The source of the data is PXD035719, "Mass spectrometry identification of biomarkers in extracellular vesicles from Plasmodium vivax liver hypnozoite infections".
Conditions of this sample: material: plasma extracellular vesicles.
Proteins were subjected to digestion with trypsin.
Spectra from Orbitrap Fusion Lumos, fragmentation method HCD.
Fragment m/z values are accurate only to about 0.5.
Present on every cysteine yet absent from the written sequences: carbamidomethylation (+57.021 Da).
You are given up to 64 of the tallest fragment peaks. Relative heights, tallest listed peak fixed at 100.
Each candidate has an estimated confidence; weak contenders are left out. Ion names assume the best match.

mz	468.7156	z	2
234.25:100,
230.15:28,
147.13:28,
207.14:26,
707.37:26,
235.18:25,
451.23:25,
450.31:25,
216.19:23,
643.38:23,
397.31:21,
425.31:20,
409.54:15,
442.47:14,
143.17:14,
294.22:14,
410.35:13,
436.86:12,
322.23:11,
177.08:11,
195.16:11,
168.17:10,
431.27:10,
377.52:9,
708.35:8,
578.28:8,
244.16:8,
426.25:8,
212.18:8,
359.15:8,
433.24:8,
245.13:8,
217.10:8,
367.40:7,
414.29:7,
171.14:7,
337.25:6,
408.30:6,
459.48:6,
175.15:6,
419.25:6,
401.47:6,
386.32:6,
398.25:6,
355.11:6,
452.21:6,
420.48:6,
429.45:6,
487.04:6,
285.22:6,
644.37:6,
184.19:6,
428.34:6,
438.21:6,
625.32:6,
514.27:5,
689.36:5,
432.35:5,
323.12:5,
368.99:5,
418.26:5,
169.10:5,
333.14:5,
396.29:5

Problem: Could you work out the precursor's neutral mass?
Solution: It comes to 935.417 Da, via (m/z − 1.00728) × 2.

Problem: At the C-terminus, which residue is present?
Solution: Lysine, written K.

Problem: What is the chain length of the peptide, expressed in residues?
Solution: It has 7 residues.

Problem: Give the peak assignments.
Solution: y1 at 147.13; y2 at 294.22; y3 at 431.27; y4 at 578.28; y5 at 707.37; b2 at 230.15; b3 at 359.15; b5 at 643.38; b5²⁺ at 322.23; y3-NH3 at 414.29; y5-H2O at 689.36; b2-H2O at 212.18; b5-H2O at 625.32; b5 13C at 644.37; y5 13C at 708.35

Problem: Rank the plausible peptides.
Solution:
  TQEFHM[+15.9949]K - 99%

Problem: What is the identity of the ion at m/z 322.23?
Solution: Peak m/z 322.23 -> b5²⁺: the first 5 residues (TQEFH), charge 2+.